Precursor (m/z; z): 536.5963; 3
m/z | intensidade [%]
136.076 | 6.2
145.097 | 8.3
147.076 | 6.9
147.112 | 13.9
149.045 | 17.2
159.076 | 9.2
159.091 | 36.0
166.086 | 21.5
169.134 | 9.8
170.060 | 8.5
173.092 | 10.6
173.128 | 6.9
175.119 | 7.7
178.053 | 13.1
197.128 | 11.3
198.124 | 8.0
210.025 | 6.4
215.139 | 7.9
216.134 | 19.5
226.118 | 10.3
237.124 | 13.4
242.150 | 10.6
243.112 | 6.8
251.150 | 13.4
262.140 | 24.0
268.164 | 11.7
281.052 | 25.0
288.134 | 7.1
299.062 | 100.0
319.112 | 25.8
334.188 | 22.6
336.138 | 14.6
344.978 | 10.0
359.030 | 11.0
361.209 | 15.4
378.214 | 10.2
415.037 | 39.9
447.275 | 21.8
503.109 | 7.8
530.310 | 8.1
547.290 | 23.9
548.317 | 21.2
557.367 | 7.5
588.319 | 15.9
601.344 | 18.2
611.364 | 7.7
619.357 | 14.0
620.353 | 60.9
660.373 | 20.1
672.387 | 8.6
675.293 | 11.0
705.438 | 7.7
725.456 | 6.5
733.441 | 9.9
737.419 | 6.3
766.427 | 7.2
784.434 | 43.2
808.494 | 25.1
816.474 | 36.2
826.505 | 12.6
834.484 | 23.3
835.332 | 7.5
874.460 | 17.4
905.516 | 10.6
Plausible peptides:
1. SSNKEEC[+57.0215]LLWVDK (90%)
PTMs: carbamidomethylation on C7; Molecular formula: C69H110N18O24S; Calculated monoisotopic mass: 1606.7661 Da; Error: +0.6 ppm; Matched intensity: 15%; Backbone bonds with an ion: 7 of 12; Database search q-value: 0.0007; Species: Mus musculus; Observed mass: 1606.767 Da; Order taken from the database: S1-E6
Peak identities:
y_1	147.112
y_2	262.140
y_3	361.209
y_4	547.290
y_5	660.373
b_6	675.293
b_7	835.332
a_2	147.076
Imm-W	159.091

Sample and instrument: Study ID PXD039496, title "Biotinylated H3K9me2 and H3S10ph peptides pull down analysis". The sample derives from Mus musculus. Experimental condition: strain: EGFP-SSC cell line; material: spermatogonial stem cell lysate; time: 48 h differentiation co-culture; extract: biotin-streptavidin peptide pull-down, on-bead digest. Digestion was done with trypsin. The measurements were made on Orbitrap Fusion Lumos. These are deconvoluted peaks, so an ion of higher charge, the precursor included, can appear at its 1+ m/z.